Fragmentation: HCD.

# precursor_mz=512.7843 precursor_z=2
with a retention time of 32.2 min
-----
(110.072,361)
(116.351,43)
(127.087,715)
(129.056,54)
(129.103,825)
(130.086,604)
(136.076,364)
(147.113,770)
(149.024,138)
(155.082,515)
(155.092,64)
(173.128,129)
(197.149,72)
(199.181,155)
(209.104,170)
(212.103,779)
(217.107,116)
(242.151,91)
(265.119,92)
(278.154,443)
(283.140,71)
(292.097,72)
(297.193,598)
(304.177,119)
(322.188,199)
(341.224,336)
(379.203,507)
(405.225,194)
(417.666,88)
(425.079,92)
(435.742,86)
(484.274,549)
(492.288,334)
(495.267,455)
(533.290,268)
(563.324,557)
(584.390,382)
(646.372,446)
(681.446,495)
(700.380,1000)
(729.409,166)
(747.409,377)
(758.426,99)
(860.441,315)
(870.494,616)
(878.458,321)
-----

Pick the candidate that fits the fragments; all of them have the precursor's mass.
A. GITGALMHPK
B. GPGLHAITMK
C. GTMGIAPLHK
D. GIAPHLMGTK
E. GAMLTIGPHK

(B)
In terms of matched b and y ions, the counts are 3 for A, 15 for B, 3 for C, 4 for D and 3 for E.

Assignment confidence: 0.99
Assigned peaks: 147.113: y1+, 278.154: y2+, 379.203: y3+, 492.288: y4+, 563.324: y5+, 700.380: y6+, 870.494: y8+, 435.742: y8++, 484.274: y9++, 155.082: b2+, 212.103: b3+, 533.290: b6+, 646.372: b7+, 747.409: b8+, 878.458: b9+, 129.103: y1-H2O+, 130.086: y1-NH3+, 729.409: b8-H2O+, 860.441: b9-H2O+, 127.087: a2+, 209.104: int HA, 322.188: int LHA, 405.225: int PGLH, 110.072: H immonium